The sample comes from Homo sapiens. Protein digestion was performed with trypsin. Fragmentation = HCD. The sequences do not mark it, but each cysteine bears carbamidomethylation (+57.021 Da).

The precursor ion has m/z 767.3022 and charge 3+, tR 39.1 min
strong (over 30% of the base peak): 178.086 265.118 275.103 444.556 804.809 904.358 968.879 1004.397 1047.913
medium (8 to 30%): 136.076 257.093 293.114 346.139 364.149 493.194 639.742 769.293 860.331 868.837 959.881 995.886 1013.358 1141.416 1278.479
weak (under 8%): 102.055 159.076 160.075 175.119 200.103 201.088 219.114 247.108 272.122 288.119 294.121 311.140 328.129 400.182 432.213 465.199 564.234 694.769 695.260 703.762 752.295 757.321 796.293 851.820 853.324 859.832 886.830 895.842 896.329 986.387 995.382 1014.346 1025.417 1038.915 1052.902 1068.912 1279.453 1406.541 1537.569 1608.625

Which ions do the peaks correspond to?
imm E = 102.055; imm Y = 136.076; SA internal = 159.076; y1+ = 175.119; a1+ = 178.086; AQ internal = 200.103; AE internal = 201.088; a2+ = 265.118; AEA internal = 272.122; b2-H2O+ = 275.103; y4-NH3++ = 288.119; b2+ = 293.114; b3-H2O+ = 346.139; b3+ = 364.149; AEAQ internal = 400.182; y3+ = 432.213; a4+ = 465.199; b4+ = 493.194; b5+ = 564.234; y9++ = 639.742; y10-H2O++ = 694.769; y10-NH3++ = 695.260; y10++ = 703.762; y11++ = 769.293; y12-NH3++ = 796.293; y12++ = 804.809; y6+ = 853.324; y13-H2O++ = 859.832; y13-NH3++ = 860.331; y13++ = 868.837; y14-NH3++ = 895.842; y14++ = 904.358; y15-H2O++ = 959.881; y15++ = 968.879; y16-H2O++ = 995.382; y16-NH3++ = 995.886; y16++ = 1004.397; y7+ = 1013.358; y17-H2O++ = 1038.915; y17++ = 1047.913; y8+ = 1141.416; y9+ = 1278.479; y10+ = 1406.541; y11+ = 1537.569; y12+ = 1608.625

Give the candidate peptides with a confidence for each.
#1 (+42.01)-YSAEAQAMQHQCTCCQER (prob. 0.99)

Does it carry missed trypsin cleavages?
It has none.

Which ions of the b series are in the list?
b2, b3, b4 and b5.

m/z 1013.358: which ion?
Ion y7+ is the peak at m/z 1013.358: the last 7 residues (CTCCQER), charge 1+.